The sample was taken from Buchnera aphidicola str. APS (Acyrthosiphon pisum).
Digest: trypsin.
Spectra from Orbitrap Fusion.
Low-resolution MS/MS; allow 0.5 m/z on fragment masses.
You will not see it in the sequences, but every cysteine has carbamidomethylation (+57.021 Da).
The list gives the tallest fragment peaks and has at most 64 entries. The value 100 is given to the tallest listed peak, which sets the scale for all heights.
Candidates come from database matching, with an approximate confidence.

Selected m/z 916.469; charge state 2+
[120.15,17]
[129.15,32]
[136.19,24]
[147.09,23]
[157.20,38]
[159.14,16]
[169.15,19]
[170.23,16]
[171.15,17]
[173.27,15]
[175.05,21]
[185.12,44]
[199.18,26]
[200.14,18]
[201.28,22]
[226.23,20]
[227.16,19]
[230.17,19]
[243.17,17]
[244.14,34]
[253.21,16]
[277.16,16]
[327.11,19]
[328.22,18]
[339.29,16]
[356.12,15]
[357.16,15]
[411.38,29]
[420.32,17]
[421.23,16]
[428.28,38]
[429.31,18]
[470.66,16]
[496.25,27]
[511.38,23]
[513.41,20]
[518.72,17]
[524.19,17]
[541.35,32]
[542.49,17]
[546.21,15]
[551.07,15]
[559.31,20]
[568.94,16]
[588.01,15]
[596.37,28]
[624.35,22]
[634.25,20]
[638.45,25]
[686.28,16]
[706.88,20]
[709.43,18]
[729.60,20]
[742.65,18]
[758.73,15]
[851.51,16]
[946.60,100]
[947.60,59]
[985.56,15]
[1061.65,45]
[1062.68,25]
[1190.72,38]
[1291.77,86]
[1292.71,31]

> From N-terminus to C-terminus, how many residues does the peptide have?
Residues: 17.

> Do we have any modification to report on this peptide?
No modification to report.

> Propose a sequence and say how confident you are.
ALENITEDPTNTISSVK
Estimated confidence: 99%
Runners-up: none in contention

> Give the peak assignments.
946.60: y9 | 1291.77: y12 | 947.60: y9 13C | 1061.65: y10 | 185.12: b2 | 1190.72: y11 | 157.20: a2 | 428.28: b4 | 541.35: b5 | 129.15: y1-18 | 1292.71: y12 13C | 411.38: b4-17 | 1062.68: y10 13C | 147.09: y1 | 624.35: b6-18 | 513.41: a5 | 634.25: y6 | 420.32: y4 | 524.19: b5-17

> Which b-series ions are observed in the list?
b2, b4 and b5.